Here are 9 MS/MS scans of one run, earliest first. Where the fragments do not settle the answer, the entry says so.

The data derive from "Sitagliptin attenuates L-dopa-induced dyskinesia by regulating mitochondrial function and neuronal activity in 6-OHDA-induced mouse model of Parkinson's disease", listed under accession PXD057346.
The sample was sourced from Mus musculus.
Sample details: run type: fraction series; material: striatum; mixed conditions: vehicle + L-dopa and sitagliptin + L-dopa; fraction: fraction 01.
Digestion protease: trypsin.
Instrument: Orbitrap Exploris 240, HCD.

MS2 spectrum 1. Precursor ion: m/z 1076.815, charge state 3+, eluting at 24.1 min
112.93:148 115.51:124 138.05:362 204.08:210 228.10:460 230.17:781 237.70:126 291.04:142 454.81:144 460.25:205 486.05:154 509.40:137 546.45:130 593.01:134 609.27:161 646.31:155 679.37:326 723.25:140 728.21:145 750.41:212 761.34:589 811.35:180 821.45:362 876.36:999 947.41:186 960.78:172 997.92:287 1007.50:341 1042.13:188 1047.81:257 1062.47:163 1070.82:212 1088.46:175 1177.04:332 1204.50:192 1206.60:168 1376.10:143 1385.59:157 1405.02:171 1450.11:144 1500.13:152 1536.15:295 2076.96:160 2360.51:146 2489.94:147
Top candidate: [TMT6plex]-TEGEDDGQRSSTEQSGEAQGEAAK[TMT6plex]SES
Confidence in the match: 90%
Molecular formula: C121[13C]8H208N36[15N]2O58
Annotated peaks: 876.36 b6 | 230.17 intact tag | 761.34 b5 | 821.45 y6 | 1007.50 y8 | 1177.04 y21^2+ | 679.37 y4 | 997.92 y18-17^2+ | 1070.82 prec-18^3+ | 750.41 y5 | 460.25 b2 | 1204.50 b21^2+ | 947.41 b16^2+ | 811.35 b13^2+ | 1206.60 y10 | 609.27 b9^2+ | 646.31 b4 | 1376.10 y25-18^2+

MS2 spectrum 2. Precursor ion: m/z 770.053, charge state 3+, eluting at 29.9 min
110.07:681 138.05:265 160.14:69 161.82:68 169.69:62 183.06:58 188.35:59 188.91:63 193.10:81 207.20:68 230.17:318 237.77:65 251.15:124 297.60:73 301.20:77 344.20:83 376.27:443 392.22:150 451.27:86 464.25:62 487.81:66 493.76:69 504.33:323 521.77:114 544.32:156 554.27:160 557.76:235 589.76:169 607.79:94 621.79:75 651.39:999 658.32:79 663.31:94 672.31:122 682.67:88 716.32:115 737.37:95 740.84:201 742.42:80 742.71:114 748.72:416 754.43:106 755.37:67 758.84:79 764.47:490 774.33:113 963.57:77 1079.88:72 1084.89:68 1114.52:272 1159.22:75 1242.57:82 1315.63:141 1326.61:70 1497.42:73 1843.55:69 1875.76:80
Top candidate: [TMT6plex]-EREQM[Oxidation]GSDQTHLFQK[TMT6plex]
Confidence in the match: 90%
Molecular formula: C92[13C]8H160N26[15N]2O32S
Annotated peaks: 651.39 y3 | 110.07 imm. H | 764.47 y4 | 376.27 y1 | 748.72 prec-64^3+ | 504.33 y2 | 230.17 intact tag | 1114.52 b8-64 | 589.76 b8^2+ | 451.27 y5^2+ | 1242.57 b9-64 | 755.37 b4-17

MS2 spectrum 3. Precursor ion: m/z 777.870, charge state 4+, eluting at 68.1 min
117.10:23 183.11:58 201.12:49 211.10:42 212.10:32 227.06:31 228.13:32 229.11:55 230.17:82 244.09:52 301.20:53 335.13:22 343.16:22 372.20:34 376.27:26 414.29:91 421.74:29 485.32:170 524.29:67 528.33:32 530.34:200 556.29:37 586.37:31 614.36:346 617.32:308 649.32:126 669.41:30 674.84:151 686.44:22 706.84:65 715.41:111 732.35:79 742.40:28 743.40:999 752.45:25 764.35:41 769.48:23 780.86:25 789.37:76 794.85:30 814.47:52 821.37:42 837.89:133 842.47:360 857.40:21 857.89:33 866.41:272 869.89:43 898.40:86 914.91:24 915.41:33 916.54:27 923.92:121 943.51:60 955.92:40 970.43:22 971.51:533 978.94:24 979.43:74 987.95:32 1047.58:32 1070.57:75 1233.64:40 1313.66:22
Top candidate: [TMT6plex]-ALAEEVEVQDGPNDDGEM[Oxidation]FMRPGK[TMT6plex]
Confidence in the match: 55%
Not ruled out: [TMT6plex]-ALAEEVEVQDGPNDDGEMFM[Oxidation]RPGK[TMT6plex] (prob. 45%)
Annotated peaks for the leading candidate: 743.40 b5 | 971.51 b7 | 842.47 b6 | 614.36 b4 | 617.32 y9-64^2+ | 866.41 y14-64^2+ | 530.34 y3 | 485.32 b3 | 674.84 y10-64^2+ | 837.89 y13-64^2+ | 649.32 y9^2+ | 923.92 y15-64^2+ | 715.41 a5 | 414.29 b2 | 898.40 y14^2+ | 230.17 intact tag | 732.35 y11-64^2+ | 789.37 y12-64^2+ | 1070.57 b8 | 524.29 y7-64^2+ | 706.84 y10^2+ | 943.51 a7 | 229.11 int EV | 301.20 b1 | 244.09 int QD | 814.47 a6 | 201.12 int EV-28 | 869.89 y13^2+ | 211.10 int EV-18 | 821.37 y12^2+ | 764.35 y11^2+ | 955.92 y15^2+ | 1233.64 y9-64 | 556.29 y7^2+ | 1047.58 y7-64 | 228.13 int VQ | 212.10 int PN | 586.37 a4 | 669.41 y4-17 | 376.27 y1 | 343.16 int VQD | 686.44 y4 | 1313.66 b10

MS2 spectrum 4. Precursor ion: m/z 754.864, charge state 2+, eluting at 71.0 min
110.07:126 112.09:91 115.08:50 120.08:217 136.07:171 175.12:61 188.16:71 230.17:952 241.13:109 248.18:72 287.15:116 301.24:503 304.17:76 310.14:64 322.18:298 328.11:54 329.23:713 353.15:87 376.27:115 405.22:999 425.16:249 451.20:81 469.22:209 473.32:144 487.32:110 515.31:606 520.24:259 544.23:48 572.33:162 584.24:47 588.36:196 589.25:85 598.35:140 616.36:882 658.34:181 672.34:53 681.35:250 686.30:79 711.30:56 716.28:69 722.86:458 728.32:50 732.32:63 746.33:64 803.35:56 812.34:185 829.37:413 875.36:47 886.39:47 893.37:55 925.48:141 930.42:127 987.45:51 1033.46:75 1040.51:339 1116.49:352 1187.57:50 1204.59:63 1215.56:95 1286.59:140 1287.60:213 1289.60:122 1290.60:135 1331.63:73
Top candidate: [TMT6plex]-VWTPPDDFRM[Oxidation]
Confidence in the match: 99%
Molecular formula: C66[13C]4H102N15[15N]O19S
Annotated peaks: 405.22 y3-64 | 230.17 intact tag | 616.36 b3 | 329.23 b1 | 515.31 b2 | 301.24 a1 | 722.86 prec-64^2+ | 829.37 y7-64 | 1116.49 y9-64 | 1040.51 b7 | 520.24 y4-64 | 425.16 int PPDD | 120.08 imm. F | 469.22 y3 | 588.36 a3 | 925.48 b6 | 598.35 b3-18 | 930.42 y8-64 | 487.32 a2 | 112.09 imm. R-17 | 451.20 y3-18 | 310.14 int PPD | 732.32 y6-64 | 893.37 y7 | 328.11 int PDD | 672.34 b9^2+ | 728.32 int PPDDFR | 1187.57 b8 | 875.36 y7-18 | 584.24 y4

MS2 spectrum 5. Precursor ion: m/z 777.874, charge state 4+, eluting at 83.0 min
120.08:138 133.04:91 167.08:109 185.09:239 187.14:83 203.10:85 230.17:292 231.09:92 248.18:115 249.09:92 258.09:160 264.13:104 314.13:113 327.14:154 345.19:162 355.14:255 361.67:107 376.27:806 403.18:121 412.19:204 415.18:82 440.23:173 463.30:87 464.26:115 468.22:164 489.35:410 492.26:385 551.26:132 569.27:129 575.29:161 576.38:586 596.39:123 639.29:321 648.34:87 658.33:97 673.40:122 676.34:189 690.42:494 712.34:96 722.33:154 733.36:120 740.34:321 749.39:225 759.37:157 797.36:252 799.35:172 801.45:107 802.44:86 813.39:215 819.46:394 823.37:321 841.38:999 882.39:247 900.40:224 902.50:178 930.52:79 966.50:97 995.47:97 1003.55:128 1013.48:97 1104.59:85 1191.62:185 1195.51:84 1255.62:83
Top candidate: [TMT6plex]-DFM[Oxidation]TTPPC[Carbamidomethyl]ITTETISTTM[Oxidation]ENSLK[TMT6plex]
Confidence in the match: 99%
Molecular formula: C126[13C]8H220N28[15N]2O47S3
Annotated peaks: 841.38 b5 | 376.27 y1 | 576.38 y3 | 690.42 y4 | 489.35 y2 | 819.46 y5 | 492.26 b2 | 740.34 b4 | 639.29 b3 | 823.37 b5-18 | 230.17 intact tag | 355.14 int PPC[Carbamidomethyl] | 185.09 int TT-18 | 813.39 a5 | 676.34 y10-17^2+ | 1191.62 y9-64 | 902.50 y6-64 | 468.22 int PPC[Carbamidomethyl]I | 345.19 b1 | 575.29 b3-64 | 258.09 int PC[Carbamidomethyl] | 722.33 b4-18 | 120.08 imm. F | 569.27 int PPC[Carbamidomethyl]IT | 1003.55 y7-64 | 673.40 y4-17 | 464.26 a2 | 801.45 y5-18 | 966.50 y6 | 712.34 a4 | 231.09 int TE | 249.09 int M[Oxidation]T | 133.04 imm. C(cam) | 802.44 y5-17 | 1104.59 y8-64 | 203.10 int TT | 1195.51 b8 | 1255.62 y9

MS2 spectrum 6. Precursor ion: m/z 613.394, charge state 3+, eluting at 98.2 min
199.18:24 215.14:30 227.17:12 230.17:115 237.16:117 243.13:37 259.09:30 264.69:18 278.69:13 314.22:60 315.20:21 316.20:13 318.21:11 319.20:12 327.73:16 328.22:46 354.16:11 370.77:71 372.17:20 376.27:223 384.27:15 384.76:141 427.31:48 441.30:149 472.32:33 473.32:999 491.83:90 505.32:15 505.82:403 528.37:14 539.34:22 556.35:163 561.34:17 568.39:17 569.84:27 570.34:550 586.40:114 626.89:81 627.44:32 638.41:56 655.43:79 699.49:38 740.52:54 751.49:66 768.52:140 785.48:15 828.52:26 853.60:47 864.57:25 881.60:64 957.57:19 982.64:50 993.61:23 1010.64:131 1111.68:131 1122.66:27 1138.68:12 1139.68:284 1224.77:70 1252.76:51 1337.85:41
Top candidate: [TMT6plex]-RGIVLLEELLPK[TMT6plex]
Confidence in the match: 99%
Molecular formula: C80[13C]8H154N18[15N]2O21
Annotated peaks: 473.32 y2 | 570.34 b8^2+ | 505.82 b7^2+ | 1139.68 b8 | 376.27 y1 | 441.30 b6^2+ | 384.76 b5^2+ | 768.52 b5 | 1010.64 b7 | 1111.68 a8 | 237.16 y2^2+ | 230.17 intact tag | 586.40 y3 | 626.89 b9^2+ | 655.43 b4 | 1224.77 a9 | 751.49 b5-17 | 881.60 b6 | 638.41 b4-17 | 740.52 a5 | 1252.76 b9 | 982.64 a7 | 853.60 a6 | 328.22 b4^2+ | 699.49 y4 | 243.13 int LE | 627.44 a4 | 259.09 int EE | 215.14 int LE-28 | 1122.66 b8-17 | 828.52 y5 | 864.57 b6-17 | 199.18 int LL-28 | 993.61 b7-17 | 539.34 b3-17 | 372.17 int LEE | 957.57 y6 | 568.39 y3-18 | 561.34 b8-18^2+ | 528.37 a3 | 278.69 b3^2+ | 227.17 int LL | 354.16 int LEE-18

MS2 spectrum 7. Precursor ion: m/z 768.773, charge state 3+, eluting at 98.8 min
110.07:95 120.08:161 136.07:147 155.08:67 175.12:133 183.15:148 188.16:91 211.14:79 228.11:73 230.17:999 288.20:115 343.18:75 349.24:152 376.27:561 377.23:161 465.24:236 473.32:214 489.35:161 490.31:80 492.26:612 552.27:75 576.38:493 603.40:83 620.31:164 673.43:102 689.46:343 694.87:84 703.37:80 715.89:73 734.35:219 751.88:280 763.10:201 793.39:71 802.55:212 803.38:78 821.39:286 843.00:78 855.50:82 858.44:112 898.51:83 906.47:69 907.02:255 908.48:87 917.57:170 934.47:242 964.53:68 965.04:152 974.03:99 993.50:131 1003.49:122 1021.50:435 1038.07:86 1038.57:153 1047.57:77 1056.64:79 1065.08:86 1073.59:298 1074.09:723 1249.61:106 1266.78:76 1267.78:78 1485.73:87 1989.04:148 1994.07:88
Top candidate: [TMT6plex]-FDQNSLSPIRDIISLK[TMT6plex]
Confidence in the match: 99%
Molecular formula: C98[13C]8H176N24[15N]2O30
Annotated peaks: 230.17 intact tag | 492.26 b2 | 376.27 y1 | 576.38 y3 | 1021.50 b7 | 689.46 y4 | 821.39 b5 | 751.88 b11^2+ | 907.02 y14^2+ | 934.47 b6 | 734.35 b4 | 802.55 y5 | 763.10 prec-17^3+ | 917.57 y6 | 620.31 b3 | 120.08 imm. F | 489.35 y2 | 377.23 b1 | 349.24 a1 | 965.04 y15^2+ iso1 | 183.15 int PI-28 | 993.50 a7 | 1003.49 b7-18 | 1485.73 b11-17 | 908.48 b14^2+ | 898.51 y14-17^2+ | 1056.64 y7-17 | 211.14 int PI | 843.00 y13^2+ | 803.38 b5-18 | 1267.78 y9-17 iso1 | 1266.78 y9-17 | 793.39 a5 | 906.47 a6 | 964.53 y15^2+

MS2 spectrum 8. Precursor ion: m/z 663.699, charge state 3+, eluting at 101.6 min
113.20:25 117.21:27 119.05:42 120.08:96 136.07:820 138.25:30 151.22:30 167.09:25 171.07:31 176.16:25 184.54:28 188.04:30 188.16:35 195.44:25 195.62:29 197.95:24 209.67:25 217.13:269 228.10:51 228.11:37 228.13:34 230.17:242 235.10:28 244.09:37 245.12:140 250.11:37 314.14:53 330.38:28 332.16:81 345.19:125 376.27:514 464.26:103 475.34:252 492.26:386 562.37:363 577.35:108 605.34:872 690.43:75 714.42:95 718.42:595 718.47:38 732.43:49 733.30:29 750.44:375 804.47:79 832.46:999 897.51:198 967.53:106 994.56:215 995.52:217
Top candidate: [TMT6plex]-DFLLNYPFSTSVK[TMT6plex]
Confidence in the match: 99%
Molecular formula: C89[13C]8H147N17[15N]2O25
Annotated peaks: 832.46 b5 | 605.34 b3 | 136.07 imm. Y | 718.42 b4 | 376.27 y1 | 492.26 b2 | 750.44 y5 | 562.37 y3 | 217.13 int PF-28 | 475.34 y2 | 230.17 intact tag | 995.52 b6 | 994.56 y7 | 897.51 y6 | 245.12 int PF | 345.19 b1 | 577.35 a3 | 967.53 a6 | 464.26 a2 | 120.08 imm. F | 332.16 int PFS | 804.47 a5 | 690.43 a4 | 314.14 int PFS-18 | 732.43 y5-18 | 228.13 int LN | 235.10 int FS

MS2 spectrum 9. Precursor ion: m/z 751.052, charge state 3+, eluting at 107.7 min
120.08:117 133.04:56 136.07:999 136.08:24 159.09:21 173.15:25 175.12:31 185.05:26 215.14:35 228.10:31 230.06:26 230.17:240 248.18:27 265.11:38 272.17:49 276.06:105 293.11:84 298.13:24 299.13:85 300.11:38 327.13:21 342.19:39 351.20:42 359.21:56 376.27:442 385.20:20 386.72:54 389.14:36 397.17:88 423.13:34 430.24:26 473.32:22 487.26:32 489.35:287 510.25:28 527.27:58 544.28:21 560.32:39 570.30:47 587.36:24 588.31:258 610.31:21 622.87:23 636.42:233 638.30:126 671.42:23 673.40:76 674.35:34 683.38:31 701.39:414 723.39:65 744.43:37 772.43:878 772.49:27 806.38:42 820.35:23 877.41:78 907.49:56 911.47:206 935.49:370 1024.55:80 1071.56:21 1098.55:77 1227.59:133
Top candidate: [TMT6plex]-EAGTLAYYEIC[Carbamidomethyl]DFLK[TMT6plex]
Confidence in the match: 99%
Molecular formula: C98[13C]8H161N19[15N]2O30S
Annotated peaks: 136.07 imm. Y | 772.43 b6 | 376.27 y1 | 701.39 b5 | 935.49 b7 | 489.35 y2 | 588.31 b4 | 230.17 intact tag | 636.42 y3 | 911.47 y5 | 1227.59 b9 | 120.08 imm. F | 276.06 int C[Carbamidomethyl]D | 299.13 int YY-28 | 293.11 int YE | 1024.55 y6 | 1098.55 b8 | 673.40 a5 | 133.04 imm. C(cam) | 359.21 b1 | 907.49 a7 | 570.30 b4-18 | 560.32 a4 | 265.11 int YE-28 | 744.43 a6 | 389.14 int IC[Carbamidomethyl]D | 215.14 int TL | 423.13 int C[Carbamidomethyl]DF | 487.26 b3 | 683.38 b5-18 | 430.24 b2 | 327.13 int YY